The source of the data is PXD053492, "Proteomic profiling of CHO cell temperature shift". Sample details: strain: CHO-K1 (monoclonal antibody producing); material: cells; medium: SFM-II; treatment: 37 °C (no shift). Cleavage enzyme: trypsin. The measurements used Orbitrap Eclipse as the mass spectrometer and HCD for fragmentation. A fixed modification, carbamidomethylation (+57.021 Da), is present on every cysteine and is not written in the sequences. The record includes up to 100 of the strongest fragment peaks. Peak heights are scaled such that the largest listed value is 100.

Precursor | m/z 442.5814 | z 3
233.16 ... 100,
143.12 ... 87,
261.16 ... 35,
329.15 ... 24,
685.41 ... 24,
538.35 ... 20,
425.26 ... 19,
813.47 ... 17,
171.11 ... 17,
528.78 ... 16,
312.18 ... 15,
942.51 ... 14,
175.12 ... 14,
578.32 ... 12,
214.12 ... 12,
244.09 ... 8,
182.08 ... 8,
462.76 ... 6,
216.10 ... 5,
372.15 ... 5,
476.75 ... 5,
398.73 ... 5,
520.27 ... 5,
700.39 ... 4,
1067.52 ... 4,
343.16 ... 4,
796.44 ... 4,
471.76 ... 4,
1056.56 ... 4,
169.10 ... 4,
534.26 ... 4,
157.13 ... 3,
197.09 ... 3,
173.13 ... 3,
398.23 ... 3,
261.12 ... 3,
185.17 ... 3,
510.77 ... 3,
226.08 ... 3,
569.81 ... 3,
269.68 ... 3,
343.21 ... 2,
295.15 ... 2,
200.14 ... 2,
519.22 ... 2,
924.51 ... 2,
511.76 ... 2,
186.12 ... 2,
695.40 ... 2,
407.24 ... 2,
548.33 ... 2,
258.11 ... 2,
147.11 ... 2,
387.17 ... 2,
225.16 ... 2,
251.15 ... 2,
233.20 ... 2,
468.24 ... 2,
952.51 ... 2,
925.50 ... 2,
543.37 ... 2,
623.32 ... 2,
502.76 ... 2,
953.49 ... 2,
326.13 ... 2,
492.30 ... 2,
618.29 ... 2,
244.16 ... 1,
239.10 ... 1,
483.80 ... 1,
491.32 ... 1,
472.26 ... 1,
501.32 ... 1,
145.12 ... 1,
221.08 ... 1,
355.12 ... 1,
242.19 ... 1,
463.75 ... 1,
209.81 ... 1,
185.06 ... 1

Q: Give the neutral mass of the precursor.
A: From (m/z − 1.00728) × 3 we get 1324.722 Da.

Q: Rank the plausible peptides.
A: GIVNEQFLLHR
Confidence: firm

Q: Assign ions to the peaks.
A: a_2 at 143.12; b_2 at 171.11; y_1 at 175.12; VN-CO internal at 186.12; VN internal at 214.12; NE-CO internal at 216.10; NE-H2O internal at 226.08; a_3 at 242.19; NE internal at 244.09; LH internal at 251.15; EQ internal at 258.11; y_4-NH3^2+ at 261.16; y_4^2+ at 269.68; y_2-NH3 at 295.15; y_2 at 312.18; VNE internal at 343.16; y_5^2+ at 343.21; NEQ internal at 372.15; y_6-NH3^2+ at 398.73; y_6^2+ at 407.24; y_3 at 425.26; y_7-H2O^2+ at 462.76; y_7^2+ at 471.76; NEQF internal at 519.22; y_8-NH3^2+ at 520.27; y_8^2+ at 528.78; y_4 at 538.35; y_9-NH3^2+ at 569.81; y_9^2+ at 578.32; b_6-H2O at 623.32; y_5 at 685.41; y_6-NH3 at 796.44; y_6 at 813.47; y_7-H2O at 924.51; y_7 at 942.51; y_8 at 1056.56

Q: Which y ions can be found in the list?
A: y1, y2, y3, y4, y5, y6, y7, y8 and y9.

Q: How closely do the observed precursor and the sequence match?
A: The theoretical m/z is 442.5823, which gives an error of -2.1 ppm.

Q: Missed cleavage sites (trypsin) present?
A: Zero missed sites.

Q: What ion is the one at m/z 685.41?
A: That's y_5 at m/z 685.41, in other words the last 5 residues (FLLHR), charge 1+.